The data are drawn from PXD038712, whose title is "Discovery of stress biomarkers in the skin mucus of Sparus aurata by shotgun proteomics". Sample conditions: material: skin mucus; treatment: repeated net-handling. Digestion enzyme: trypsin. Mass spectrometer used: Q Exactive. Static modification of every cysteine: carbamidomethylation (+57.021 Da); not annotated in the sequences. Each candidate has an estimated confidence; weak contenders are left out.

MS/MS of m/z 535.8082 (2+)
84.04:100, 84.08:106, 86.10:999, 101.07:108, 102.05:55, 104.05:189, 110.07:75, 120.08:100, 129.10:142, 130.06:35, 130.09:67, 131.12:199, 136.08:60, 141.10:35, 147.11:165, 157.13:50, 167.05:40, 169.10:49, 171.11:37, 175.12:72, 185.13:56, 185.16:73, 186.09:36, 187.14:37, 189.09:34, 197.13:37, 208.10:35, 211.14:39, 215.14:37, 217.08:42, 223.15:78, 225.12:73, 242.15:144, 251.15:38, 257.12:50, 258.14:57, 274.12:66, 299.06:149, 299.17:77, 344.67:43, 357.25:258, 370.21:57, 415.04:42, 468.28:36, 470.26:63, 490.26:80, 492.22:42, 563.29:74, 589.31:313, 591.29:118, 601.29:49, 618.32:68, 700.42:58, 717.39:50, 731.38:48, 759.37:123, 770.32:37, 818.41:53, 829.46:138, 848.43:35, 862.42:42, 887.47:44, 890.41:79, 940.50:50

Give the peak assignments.
Imm-E-H2O = 84.04 | Imm-K-NH3 = 84.08 | Imm-L/I = 86.10 | Imm-Q = 101.07 | Imm-E = 102.05 | y1-H2O = 129.10 | y1-NH3 = 130.09 | y1 = 147.11 | b2-NH3 = 225.12 | b2 = 242.15 | y3 = 357.25 | y4-H2O = 468.28 | y8-H2O++ = 470.26 | y6 = 700.42 | y7 = 829.46 | y8-NH3 = 940.50

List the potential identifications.
LQETLEPLK
Conf.: confident

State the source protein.
Tripartite motif containing 35-12 (A0A671XAA2), residues 131 to 139 (not unique: other genes encoding it, 24).